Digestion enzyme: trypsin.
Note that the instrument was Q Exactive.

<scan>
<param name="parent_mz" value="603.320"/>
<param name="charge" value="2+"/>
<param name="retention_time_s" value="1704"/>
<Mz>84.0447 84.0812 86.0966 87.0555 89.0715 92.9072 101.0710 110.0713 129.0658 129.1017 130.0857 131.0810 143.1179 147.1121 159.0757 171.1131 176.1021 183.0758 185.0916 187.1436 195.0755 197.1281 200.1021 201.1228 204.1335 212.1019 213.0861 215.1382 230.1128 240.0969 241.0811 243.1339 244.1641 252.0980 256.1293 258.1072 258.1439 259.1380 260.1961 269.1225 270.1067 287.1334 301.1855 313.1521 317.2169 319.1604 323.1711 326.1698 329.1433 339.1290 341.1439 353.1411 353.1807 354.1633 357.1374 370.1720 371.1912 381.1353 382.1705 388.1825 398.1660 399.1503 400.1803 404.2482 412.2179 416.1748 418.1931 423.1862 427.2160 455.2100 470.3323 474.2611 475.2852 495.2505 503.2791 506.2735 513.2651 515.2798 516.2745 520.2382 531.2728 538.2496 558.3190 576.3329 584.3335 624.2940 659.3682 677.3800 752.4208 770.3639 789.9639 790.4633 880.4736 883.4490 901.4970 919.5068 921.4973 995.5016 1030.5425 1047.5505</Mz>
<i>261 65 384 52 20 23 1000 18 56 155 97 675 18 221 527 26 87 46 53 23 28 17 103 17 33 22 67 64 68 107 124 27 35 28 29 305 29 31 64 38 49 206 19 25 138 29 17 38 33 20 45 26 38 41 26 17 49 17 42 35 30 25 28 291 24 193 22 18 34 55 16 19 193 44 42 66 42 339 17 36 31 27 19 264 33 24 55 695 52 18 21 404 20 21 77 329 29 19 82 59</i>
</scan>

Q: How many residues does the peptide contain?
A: Its length is 12 residues.

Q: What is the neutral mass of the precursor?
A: 1204.625 Da, where the mass equals 2 times (m/z − 1.00728).

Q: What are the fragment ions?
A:
* 147.1121 = y1
* 260.1961 = y2
* 317.2169 = y3
* 404.2482 = y4
* 475.2852 = y5
* 576.3329 = y6
* 677.3800 = y7
* 790.4633 = y8
* 919.5068 = y9
* 159.0757 = b2
* 287.1334 = b3
* 416.1748 = b4
* 129.1017 = y1-H2O
* 130.0857 = y1-NH3
* 558.3190 = y6-H2O
* 659.3682 = y7-H2O
* 901.4970 = y9-H2O
* 1030.5425 = y10-NH3
* 515.2798 = y10-H2O 2+
* 269.1225 = b3-H2O
* 270.1067 = b3-NH3
* 398.1660 = b4-H2O
* 399.1503 = b4-NH3
* 131.0810 = a2
* 259.1380 = a3
* 388.1825 = a4
* 143.1179 = int(GL-CO)
* 171.1131 = int(GL)
* 187.1436 = int(IT-CO)
* 197.1281 = int(IT-H2O)
* 200.1021 = int(AQ)
* 215.1382 = int(IT)
* 230.1128 = int(QE-CO)
* 240.0969 = int(QE-H2O)
* 243.1339 = int(EI)
* 258.1072 = int(QE)
* 258.1439 = int(SGL)
* 329.1433 = int(AQE)
* 353.1807 = int(QEI-H2O)
* 371.1912 = int(QEI)
* 84.0447 = imm. E-H2O
* 84.0812 = imm. K-NH3
* 86.0966 = imm. L/I
* 101.0710 = imm. Q

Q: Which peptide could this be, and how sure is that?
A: {"SAQEITTASGLK": "99%"}

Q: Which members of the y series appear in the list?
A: y1, y2, y3, y4, y5, y6, y7, y8 and y9.